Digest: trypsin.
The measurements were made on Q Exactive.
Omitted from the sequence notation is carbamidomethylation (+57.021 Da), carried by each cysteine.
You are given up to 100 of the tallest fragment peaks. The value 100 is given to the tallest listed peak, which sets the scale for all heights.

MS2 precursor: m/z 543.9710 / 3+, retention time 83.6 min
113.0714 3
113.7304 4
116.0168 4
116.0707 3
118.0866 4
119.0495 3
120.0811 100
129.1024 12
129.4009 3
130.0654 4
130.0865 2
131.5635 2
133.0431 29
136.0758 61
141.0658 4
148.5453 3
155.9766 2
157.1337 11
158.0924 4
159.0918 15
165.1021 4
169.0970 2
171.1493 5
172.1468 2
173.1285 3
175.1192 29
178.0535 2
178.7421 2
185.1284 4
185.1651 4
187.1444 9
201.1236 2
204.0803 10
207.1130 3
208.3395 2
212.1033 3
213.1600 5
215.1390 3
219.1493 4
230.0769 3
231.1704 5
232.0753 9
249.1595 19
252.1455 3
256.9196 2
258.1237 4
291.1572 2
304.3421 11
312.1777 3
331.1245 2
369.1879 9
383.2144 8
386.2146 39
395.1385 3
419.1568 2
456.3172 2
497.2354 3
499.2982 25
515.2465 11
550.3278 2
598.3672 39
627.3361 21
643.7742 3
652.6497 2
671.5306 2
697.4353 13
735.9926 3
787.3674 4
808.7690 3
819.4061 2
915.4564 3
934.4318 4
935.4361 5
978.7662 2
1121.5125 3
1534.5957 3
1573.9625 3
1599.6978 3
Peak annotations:
* 120.0811 = Imm-F
* 386.2146 = y3
* 598.3672 = y5
* 175.1192 = y1
* 499.2982 = y4
* 697.4353 = y6
* 157.1337 = internal AI-CO
* 515.2465 = b5
* 187.1444 = a2
* 369.1879 = y3-NH3
* 213.1600 = internal VL
* 185.1651 = internal VL-CO
* 185.1284 = internal AI
* 158.0924 = y1-NH3
* 212.1033 = internal PN
* 497.2354 = b5-H2O
* 915.4564 = b9-H2O
* 215.1390 = b2
* 230.0769 = internal ND
* 331.1245 = internal TND
Top hit: ITNDAIASFVVLPNR
How sure: 99%
Monoisotopic mass: 1628.8886 Da
Matched intensity: 49%
Bond coverage: 7 of 14
Order not fixed by the main ion series: I1-T2, N3-A5, I6-F9, P13-N14